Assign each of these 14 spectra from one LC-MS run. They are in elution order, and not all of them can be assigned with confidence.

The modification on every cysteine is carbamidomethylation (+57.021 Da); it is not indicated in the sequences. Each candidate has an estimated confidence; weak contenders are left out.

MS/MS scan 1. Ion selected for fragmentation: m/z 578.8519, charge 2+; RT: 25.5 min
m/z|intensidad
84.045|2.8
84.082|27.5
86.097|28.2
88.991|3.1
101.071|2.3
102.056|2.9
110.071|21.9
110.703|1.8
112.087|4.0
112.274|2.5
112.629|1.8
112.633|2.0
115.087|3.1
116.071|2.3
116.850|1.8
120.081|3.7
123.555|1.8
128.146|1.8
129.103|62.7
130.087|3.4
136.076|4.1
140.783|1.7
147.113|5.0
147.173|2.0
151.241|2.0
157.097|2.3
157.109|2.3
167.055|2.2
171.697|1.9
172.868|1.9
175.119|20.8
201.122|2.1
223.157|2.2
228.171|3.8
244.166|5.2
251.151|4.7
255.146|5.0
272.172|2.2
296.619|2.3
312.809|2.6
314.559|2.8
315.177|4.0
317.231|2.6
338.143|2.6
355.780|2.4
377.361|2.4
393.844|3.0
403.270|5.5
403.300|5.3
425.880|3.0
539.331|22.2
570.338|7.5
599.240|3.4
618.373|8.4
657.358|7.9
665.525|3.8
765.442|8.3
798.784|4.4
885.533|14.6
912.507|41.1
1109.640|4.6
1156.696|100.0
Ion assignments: 84.082 immonium K-NH3; 112.087 immonium R-NH3; 120.081 immonium F; 157.109 y1-H2O; 175.119 y1; 228.171 b2; 255.146 y2-NH3; 272.172 y2; 539.331 y5; 570.338 precursor-NH3^2; 618.373 b5; 765.442 y7-NH3; 885.533 b8; 912.507 y8-NH3; 1156.696 precursor
Top hit: VKFSRPVAPR 0.90
Error: +1.4 ppm | Bonds covered: 4 of 9 | Order not shown by the fragments: V1-K2, F3-R5, P6-A8

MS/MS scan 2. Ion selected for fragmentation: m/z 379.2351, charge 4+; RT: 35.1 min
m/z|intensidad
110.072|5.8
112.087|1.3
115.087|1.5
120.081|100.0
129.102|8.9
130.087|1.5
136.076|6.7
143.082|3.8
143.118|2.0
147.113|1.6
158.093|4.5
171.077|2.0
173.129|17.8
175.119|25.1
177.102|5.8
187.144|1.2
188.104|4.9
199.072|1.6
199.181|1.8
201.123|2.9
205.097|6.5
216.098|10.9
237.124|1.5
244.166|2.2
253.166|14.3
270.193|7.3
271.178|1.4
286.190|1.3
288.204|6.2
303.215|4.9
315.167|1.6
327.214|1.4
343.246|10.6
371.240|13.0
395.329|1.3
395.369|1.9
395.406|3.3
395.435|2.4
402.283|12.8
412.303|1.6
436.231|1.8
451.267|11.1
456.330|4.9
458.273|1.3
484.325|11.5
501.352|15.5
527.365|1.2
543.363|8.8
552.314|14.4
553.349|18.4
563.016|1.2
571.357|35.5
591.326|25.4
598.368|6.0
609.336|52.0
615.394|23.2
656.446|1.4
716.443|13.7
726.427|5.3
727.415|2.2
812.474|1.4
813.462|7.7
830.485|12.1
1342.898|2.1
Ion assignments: 112.087 immonium R-NH3; 158.093 y1-NH3; 173.129 internal LS-CO; 175.119 y1; 188.104 internal NT-CO; 201.123 internal LS; 216.098 internal NT; 253.166 b2-NH3; 270.193 b2; 286.190 y2-NH3; 303.215 y2; 315.167 internal SIN; 343.246 a3; 371.240 b3; 402.283 y3; 456.330 a4; 458.273 internal RTLS; 484.325 b4; 501.352 y4; 543.363 a5; 553.349 b5-H2O; 571.357 b5; 598.368 y5-NH3; 615.394 y5; 716.443 y6; 812.474 y7-H2O; 813.462 y7-NH3; 830.485 y7
Top hit: LRTLSINTNVVKR 0.99
Error: +0.8 ppm | Bonds covered: 11 of 12 | Order not shown by the fragments: L1-R2

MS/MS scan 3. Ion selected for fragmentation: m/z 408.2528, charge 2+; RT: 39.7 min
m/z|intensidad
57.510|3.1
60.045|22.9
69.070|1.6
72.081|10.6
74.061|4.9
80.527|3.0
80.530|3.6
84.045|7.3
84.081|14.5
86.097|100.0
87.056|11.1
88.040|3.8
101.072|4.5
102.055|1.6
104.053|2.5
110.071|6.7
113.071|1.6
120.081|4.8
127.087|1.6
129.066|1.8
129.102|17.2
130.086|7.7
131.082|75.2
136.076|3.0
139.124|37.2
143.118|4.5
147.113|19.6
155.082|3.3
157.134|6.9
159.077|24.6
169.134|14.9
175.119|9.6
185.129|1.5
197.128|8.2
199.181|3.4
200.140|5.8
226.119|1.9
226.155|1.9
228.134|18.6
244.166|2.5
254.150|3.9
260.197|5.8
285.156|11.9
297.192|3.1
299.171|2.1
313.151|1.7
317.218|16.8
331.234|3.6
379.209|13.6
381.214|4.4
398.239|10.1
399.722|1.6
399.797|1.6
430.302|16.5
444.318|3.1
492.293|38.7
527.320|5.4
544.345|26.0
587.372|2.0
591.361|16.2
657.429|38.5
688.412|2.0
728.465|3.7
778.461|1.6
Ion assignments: 60.045 a1; 84.081 immonium K-NH3; 86.097 immonium L/I; 87.056 immonium N; 129.102 y1-H2O; 130.086 y1-NH3; 131.082 a2; 147.113 y1; 157.134 internal AL-CO; 159.077 b2; 185.129 internal AL; 200.140 internal LN-CO; 228.134 internal LN; 244.166 a3; 254.150 b3-H2O; 260.197 y2; 285.156 internal NLG; 299.171 internal ALN; 317.218 y3; 398.239 internal LNLG; 430.302 y4; 527.320 y5-NH3; 544.345 y5; 657.429 y6; 728.465 y7
Top hit: SALNLGIK 0.99
Error: -0.3 ppm | Bonds covered: 7 of 7 | Order not shown by the fragments: none

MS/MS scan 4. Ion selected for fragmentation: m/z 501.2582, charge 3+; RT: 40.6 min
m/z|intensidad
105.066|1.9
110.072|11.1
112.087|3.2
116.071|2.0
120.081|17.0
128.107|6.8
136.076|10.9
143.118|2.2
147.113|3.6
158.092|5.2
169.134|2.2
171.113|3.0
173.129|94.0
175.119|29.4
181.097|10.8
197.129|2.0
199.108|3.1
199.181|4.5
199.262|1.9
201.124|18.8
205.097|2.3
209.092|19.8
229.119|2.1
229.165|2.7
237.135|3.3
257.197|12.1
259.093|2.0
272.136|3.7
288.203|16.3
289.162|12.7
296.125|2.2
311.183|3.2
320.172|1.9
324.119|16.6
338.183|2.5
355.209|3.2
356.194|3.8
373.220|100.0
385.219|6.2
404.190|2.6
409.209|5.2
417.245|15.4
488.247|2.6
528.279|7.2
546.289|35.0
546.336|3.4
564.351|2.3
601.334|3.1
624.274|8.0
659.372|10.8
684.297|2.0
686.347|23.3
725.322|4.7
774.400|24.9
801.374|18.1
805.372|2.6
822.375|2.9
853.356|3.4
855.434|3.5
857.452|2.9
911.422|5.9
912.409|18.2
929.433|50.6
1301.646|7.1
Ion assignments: 112.087 immonium R-NH3; 158.092 y1-NH3; 173.129 a2; 175.119 y1; 201.124 b2; 355.209 y3-H2O; 356.194 y3-NH3; 373.220 y3; 385.219 internal DRL; 488.247 y4; 601.334 y5; 855.434 y7-NH3; 1301.646 y11
Top hit: SIQDSVDRLDPTR 0.90
Error: -0.3 ppm | Bonds covered: 5 of 12 | Order not shown by the fragments: S1-I2, Q3-R8, P11-T12
Likely interfering peptide: LLVHTIPTGYDNR/3 at m/z 500.27, with 289.162 y2; 404.190 y3; 564.351 b5; 624.274 y5; 725.322 y6; 822.375 y7

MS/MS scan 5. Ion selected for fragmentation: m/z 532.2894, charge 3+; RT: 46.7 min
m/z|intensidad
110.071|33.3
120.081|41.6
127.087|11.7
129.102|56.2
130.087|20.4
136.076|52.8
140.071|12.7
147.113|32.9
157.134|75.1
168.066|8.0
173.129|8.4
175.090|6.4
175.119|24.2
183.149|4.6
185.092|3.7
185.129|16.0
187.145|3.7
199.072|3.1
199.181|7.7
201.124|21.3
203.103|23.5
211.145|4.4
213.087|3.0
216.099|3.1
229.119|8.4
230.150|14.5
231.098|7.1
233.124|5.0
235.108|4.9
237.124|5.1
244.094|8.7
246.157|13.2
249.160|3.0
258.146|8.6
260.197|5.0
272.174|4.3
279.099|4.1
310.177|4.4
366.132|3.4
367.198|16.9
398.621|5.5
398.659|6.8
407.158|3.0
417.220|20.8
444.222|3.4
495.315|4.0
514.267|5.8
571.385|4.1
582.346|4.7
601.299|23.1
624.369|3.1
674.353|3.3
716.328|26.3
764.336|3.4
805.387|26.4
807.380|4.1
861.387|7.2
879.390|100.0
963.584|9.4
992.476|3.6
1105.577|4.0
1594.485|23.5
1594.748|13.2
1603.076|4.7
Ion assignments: 110.071 immonium H; 120.081 immonium F; 129.102 y1-H2O; 130.087 y1-NH3; 136.076 immonium Y; 147.113 y1; 187.145 y3^2; 203.103 a2; 213.087 b2-H2O; 231.098 b2; 260.197 y2; 963.584 y8
Top hit: TETYHSFKDILLK 0.90
Error: +3.8 ppm | Bonds covered: 5 of 12 | Order not shown by the fragments: T1-E2, T3-H5, S6-I10

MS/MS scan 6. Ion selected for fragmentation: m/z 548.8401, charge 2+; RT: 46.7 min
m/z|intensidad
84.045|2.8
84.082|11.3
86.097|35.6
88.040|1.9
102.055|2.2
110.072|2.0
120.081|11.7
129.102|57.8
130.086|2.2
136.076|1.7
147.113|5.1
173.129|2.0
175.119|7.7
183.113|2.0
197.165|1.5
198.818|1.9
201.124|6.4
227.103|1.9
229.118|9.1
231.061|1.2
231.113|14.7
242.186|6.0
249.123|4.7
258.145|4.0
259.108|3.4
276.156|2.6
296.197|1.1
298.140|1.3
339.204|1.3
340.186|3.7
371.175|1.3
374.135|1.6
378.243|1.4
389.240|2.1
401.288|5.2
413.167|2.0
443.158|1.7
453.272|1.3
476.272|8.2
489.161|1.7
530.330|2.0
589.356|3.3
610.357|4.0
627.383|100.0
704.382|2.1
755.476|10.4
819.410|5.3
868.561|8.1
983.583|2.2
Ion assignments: 84.045 immonium E-H2O; 84.082 immonium K-NH3; 86.097 immonium L/I; 88.040 immonium D; 102.055 immonium E; 175.119 y1; 201.124 a2; 227.103 internal PE; 229.118 b2; 242.186 internal LK; 340.186 b6-NH3^2; 378.243 y6^2; 401.288 y3; 453.272 b4-NH3; 530.330 y4; 610.357 y5-NH3; 627.383 y5; 755.476 y6; 868.561 y7; 983.583 y8
Top hit: LDLKPELLR 0.99
Error: +0.4 ppm | Bonds covered: 7 of 8 | Order not shown by the fragments: none
Likely interfering peptide: EFDDLSLEK/2 at m/z 548.26, with 147.113 y1; 276.156 y2; 389.240 y3; 476.272 y4; 589.356 y5; 704.382 y6; 819.410 y7

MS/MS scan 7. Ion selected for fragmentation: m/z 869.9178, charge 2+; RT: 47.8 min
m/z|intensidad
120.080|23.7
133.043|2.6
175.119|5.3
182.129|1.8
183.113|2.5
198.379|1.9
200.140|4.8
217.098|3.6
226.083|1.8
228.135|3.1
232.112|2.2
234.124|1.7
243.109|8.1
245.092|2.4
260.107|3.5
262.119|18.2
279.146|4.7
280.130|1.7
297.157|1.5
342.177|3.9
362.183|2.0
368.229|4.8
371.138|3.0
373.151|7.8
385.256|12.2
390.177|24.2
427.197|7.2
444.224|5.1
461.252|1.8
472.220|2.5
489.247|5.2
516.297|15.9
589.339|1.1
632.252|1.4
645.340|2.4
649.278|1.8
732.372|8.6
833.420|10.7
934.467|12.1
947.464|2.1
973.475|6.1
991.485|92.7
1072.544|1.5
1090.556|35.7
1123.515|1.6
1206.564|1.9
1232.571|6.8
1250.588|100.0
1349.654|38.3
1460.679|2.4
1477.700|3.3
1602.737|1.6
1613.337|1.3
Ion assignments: 120.080 immonium F; 133.043 immonium C(cam); 175.119 y1; 200.140 internal QV-CO; 228.135 internal QV; 232.112 internal VC-CO; 234.124 a2; 243.109 internal NQ; 245.092 b2-NH3; 260.107 internal VC; 262.119 b2; 342.177 internal NQV; 362.183 a3; 368.229 y3-NH3; 373.151 b3-NH3; 385.256 y3; 390.177 b3; 461.252 a4; 472.220 b4-NH3; 489.247 b4; 516.297 y4; 632.252 b5-NH3; 645.340 y5; 649.278 b5; 732.372 y6; 833.420 y7; 934.467 y8; 973.475 y9-H2O; 991.485 y9; 1072.544 y10-H2O; 1090.556 y10; 1232.571 y11-H2O; 1250.588 y11; 1349.654 y12; 1460.679 y13-NH3
Top hit: FNQVCVGTTSEMPLR 0.99
Error: +1.9 ppm | Bonds covered: 12 of 14 | Order not shown by the fragments: F1-N2, P13-L14

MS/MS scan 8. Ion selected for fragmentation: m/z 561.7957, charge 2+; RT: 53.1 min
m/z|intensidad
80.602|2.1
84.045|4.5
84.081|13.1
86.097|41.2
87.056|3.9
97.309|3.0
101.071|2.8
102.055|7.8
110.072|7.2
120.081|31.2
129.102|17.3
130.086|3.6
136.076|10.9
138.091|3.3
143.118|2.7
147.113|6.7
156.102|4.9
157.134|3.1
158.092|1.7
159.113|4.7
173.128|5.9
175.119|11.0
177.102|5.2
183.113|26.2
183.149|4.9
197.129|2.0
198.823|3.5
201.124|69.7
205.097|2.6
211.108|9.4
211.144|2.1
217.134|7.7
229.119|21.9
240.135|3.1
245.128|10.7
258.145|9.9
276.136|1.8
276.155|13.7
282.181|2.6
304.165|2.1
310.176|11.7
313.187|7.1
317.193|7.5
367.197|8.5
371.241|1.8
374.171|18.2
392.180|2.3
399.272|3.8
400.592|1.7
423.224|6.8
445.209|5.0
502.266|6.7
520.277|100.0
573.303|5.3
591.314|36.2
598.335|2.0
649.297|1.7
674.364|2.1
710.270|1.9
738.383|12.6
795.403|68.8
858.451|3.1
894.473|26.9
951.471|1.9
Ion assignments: 84.045 immonium E-H2O; 84.081 immonium K-NH3; 102.055 a1; 120.081 immonium F; 129.102 y1-H2O; 130.086 y1-NH3; 147.113 y1; 177.102 internal GF-CO; 201.124 a2; 205.097 internal GF; 211.108 b2-H2O; 217.134 internal PF-CO; 229.119 b2; 245.128 internal PF; 258.145 y2-H2O; 276.136 internal GFA; 276.155 y2; 304.165 internal VGF; 310.176 b3-H2O; 367.197 b4-H2O; 374.171 internal PFE; 423.224 y3; 445.209 internal APFE; 502.266 y4-H2O; 520.277 y4; 573.303 y5-H2O; 591.314 y5; 738.383 y6; 795.403 y7; 894.473 y8
Top hit: EVVGFAPFEK 0.99
Error: +1.0 ppm | Bonds covered: 8 of 9 | Order not shown by the fragments: E1-V2

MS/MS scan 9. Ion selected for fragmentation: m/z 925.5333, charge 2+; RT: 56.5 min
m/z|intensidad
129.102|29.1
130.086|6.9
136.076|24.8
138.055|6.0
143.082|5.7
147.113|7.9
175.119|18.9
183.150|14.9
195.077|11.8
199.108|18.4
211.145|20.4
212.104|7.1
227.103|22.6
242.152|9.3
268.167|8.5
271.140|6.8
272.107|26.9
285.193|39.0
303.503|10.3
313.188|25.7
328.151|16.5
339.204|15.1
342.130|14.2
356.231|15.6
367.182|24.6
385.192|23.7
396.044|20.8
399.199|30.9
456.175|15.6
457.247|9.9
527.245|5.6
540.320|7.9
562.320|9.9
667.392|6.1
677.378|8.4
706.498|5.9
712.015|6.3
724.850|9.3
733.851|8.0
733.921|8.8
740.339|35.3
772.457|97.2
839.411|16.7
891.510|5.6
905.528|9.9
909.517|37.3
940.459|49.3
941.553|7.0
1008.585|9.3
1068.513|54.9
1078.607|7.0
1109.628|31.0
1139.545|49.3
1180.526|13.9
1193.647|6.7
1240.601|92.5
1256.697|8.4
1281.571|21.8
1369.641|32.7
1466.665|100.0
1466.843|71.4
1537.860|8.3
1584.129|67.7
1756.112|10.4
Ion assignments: 129.102 y1-H2O; 130.086 y1-NH3; 143.082 b2; 147.113 y1; 242.152 internal AGL; 285.193 a4; 313.188 b4; 339.204 internal GLAP; 562.320 y5; 733.921 y13^2; 772.457 y7; 891.510 y8-H2O; 909.517 y8; 941.553 b10; 1008.585 y9; 1078.607 b11; 1109.628 y10; 1256.697 y11; 1466.843 y13
Top hit: AAGLAPLFTVHPISQTVK 0.99
Error: +3.2 ppm | Bonds covered: 10 of 17 | Order not shown by the fragments: G3-L4, P6-L7, P12-I13, S14-V17

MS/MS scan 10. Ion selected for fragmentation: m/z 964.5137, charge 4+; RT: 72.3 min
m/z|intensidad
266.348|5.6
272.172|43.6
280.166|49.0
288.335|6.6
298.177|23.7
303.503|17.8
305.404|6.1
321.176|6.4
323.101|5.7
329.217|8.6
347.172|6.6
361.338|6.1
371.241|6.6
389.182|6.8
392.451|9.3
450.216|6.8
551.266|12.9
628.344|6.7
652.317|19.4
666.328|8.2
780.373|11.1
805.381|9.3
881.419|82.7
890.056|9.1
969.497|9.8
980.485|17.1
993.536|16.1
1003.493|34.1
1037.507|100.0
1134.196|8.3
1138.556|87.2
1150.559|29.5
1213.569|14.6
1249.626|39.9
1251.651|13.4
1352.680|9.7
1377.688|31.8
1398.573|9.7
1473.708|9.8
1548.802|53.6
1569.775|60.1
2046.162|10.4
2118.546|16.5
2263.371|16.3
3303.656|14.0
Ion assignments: 280.166 internal PVT-H2O; 298.177 internal PVT; 321.176 y3; 329.217 b3; 347.172 internal QFA; 389.182 internal PYQ; 450.216 y4; 551.266 y5; 652.317 y6; 780.373 y7; 881.419 y8; 980.485 y9; 993.536 b8; 1037.507 y10; 1138.556 y11; 1251.651 y12; 1352.680 y13; 1548.802 y15
Top hit: VKTPYQYLKPDVVSWGVQFAPVTLTGVTQTTESSK 0.90
Error: +3.0 ppm | Bonds covered: 14 of 34 | Order not shown by the fragments: V1-T3, P4-L8, K9-A20, P21-V22, S33-K35

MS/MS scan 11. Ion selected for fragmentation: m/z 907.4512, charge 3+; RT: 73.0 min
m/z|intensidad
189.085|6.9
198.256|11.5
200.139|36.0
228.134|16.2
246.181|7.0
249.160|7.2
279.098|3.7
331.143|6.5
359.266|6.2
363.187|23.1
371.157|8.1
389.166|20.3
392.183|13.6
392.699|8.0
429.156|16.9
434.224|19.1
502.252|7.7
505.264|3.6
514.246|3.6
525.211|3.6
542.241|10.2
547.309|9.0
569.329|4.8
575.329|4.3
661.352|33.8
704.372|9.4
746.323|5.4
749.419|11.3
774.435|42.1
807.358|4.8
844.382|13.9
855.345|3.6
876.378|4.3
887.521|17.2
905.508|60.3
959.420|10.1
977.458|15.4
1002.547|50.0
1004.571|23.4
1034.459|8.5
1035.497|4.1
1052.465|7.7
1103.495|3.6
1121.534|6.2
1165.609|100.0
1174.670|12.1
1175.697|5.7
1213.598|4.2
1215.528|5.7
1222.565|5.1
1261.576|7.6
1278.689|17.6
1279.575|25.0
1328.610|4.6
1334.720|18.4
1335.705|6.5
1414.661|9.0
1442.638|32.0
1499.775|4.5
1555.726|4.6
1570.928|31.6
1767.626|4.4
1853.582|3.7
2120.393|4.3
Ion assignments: 200.139 a2; 228.134 b2; 279.098 internal YD; 363.187 y3; 392.183 internal IYD; 434.224 y4; 505.264 internal IYDI; 547.309 y5; 575.329 b5; 661.352 y6; 704.372 b6; 774.435 y7; 887.521 y8; 977.458 b9; 1002.547 y9; 1121.534 b11; 1165.609 y10; 1222.565 b12; 1261.576 b13-H2O; 1278.689 y11; 1279.575 b13; 1414.661 a14; 1442.638 b14; 1555.726 b15
Top hit: NLPIHEASDGSTGYIYDIINLASEK 0.99
Error: -0.9 ppm | Bonds covered: 16 of 24 | Order not shown by the fragments: N1-L2, P3-H5, A7-D9, G10-S11, S23-K25
Likely interfering peptide: STEAIEDVPCGNICGLVGVDQFIVK/3 at m/z 907.44, with 189.085 b2; 246.181 y2; 359.266 y3; 389.166 b4; 502.252 b5; 746.323 b7; 749.419 y6; 905.508 y8; 1004.571 y9; 1334.720 y12

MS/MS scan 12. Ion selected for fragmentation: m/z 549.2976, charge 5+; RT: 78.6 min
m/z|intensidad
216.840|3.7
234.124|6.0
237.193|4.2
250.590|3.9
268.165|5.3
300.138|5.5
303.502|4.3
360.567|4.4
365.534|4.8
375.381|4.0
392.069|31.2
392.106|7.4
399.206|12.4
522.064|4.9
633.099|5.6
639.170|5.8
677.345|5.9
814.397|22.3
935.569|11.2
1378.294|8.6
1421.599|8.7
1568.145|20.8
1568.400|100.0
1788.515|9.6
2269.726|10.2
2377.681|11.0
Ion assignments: 300.138 b3; 399.206 b4; 677.345 y5; 814.397 y6
Top hit: MPAVFTTPLRLDLLNFVHDQMRK 0.60; alternatively none of these 0.40

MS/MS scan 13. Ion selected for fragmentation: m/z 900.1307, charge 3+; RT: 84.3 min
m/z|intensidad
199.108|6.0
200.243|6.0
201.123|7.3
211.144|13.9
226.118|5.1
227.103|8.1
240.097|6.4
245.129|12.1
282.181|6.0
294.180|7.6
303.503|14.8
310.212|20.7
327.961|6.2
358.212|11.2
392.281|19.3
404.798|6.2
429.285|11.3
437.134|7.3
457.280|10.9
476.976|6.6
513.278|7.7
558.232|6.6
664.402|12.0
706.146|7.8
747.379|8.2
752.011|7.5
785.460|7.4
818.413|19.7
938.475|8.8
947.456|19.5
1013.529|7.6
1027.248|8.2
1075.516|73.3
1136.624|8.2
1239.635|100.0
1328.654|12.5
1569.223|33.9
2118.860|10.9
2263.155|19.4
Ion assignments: 199.108 internal PE-CO; 201.123 internal SI; 211.144 internal IP; 227.103 internal PE; 294.180 y2; 513.278 b4; 664.402 y6; 747.379 b6; 818.413 b7; 947.456 b8; 1013.529 y9; 1075.516 b9; 1239.635 y11; 1328.654 b12-H2O
Top hit: RIQDSFAEQLASIPEFSDLGSIFK 0.90
Error: +2.0 ppm | Bonds covered: 9 of 23 | Order not shown by the fragments: R1-D4, S5-F6, L10-I13, P14-E15, F16-D18, L19-I22, F23-K24

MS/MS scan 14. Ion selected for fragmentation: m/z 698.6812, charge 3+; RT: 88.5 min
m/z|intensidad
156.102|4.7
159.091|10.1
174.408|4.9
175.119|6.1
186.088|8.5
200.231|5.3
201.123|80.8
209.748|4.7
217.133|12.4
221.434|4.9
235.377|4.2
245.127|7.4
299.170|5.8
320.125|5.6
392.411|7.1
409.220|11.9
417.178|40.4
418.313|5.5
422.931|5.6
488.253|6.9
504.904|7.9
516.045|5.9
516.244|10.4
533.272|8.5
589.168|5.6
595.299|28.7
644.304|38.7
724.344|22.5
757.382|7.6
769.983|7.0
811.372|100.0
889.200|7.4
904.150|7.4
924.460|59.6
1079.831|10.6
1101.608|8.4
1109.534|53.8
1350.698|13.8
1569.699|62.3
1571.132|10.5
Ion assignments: 159.091 immonium W; 175.119 y1; 186.088 internal GQ; 201.123 a2; 245.127 y2-NH3; 299.170 internal QLG; 320.125 internal FGD; 409.220 y3; 417.178 internal PFGD; 516.244 internal LSEW; 595.299 y4; 644.304 internal PFGDVQ; 724.344 y5; 811.372 y6; 924.460 y7; 1109.534 y9; 1350.698 y11
Top hit: DIPFGDVQLGQLSEWFSR 0.90
Error: -0.0 ppm | Bonds covered: 8 of 17 | Order not shown by the fragments: D1-V7, Q8-L9, G10-Q11, F16-S17

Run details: The biological source of the sample is Schistosoma mansoni. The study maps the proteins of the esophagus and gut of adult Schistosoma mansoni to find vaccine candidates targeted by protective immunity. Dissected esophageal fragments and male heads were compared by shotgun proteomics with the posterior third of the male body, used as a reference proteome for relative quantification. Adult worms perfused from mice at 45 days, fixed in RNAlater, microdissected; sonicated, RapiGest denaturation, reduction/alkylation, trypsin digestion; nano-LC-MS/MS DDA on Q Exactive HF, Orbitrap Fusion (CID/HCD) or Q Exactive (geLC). Experimental condition: material: esophageal fragment; time: adult, 45 days after mouse infection. Cleavage enzyme: trypsin.